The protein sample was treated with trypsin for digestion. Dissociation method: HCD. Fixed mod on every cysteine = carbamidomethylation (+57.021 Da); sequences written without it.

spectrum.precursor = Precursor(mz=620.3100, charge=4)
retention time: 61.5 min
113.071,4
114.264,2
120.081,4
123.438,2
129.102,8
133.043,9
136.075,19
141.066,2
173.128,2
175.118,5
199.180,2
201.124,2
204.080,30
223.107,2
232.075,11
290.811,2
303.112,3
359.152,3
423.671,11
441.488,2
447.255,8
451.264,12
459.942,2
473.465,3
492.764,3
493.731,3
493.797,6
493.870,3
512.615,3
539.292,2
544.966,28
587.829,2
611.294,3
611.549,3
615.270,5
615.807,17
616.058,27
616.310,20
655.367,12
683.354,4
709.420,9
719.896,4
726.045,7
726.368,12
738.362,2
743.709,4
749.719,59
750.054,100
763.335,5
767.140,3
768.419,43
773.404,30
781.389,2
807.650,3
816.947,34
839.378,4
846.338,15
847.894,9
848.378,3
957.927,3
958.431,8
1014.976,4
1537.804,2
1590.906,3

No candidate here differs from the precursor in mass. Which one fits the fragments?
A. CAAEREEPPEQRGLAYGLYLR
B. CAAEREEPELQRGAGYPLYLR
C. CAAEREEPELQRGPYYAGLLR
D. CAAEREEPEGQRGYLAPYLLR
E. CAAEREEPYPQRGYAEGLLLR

It is A, CAAEREEPPEQRGLAYGLYLR. A count of matched b and y ions gives 18 for A, 15 for B, 13 for C, 14 for D and 13 for E.

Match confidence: high, 99%
Peaks accounted for: {"750.05": "y19+++ 13C", "749.72": "y19+++", "768.42": "y13++", "816.95": "y14++", "204.08": "a2", "773.40": "y20+++", "544.97": "y14+++", "616.06": "prec-NH3++++", "616.31": "prec-NH3++++ 13C", "136.08": "Y immonium", "615.81": "prec-H2O++++", "846.34": "b7", "655.37": "y11++", "451.26": "y3", "423.67": "b7++", "232.08": "b2", "847.89": "b15++", "133.04": "a1", "726.05": "y18+++", "175.12": "y1", "719.90": "y12++", "839.38": "b15-NH3++", "512.62": "y13+++", "303.11": "b3", "359.15": "b6++", "957.93": "b17++"}